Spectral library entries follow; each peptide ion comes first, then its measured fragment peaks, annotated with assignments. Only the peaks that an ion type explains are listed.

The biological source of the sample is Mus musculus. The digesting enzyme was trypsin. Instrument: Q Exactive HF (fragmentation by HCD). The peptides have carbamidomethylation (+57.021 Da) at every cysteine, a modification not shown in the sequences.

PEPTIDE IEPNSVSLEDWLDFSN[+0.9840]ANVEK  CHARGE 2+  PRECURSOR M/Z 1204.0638
129.102[173] (y1-H2O)
130.087[138] (y1-NH3)
212.102[919] (int. PN)
243.133[206] (b2)
276.154[208] (y2)
281.123[686] (int. PNS-H2O)
299.135[921] (int. PNS)
489.265[196] (y4)
560.302[999] (y5)
675.328[665] (y6)
727.357[147] (b7)
762.359[420] (y7)
909.427[559] (y8)
1024.450[637] (y9)
1137.533[181] (y10)
1323.626[502] (y11)
1438.640[514] (y12)
1567.687[417] (y13)
1767.782[630] (y15)
Est. probability: 0.99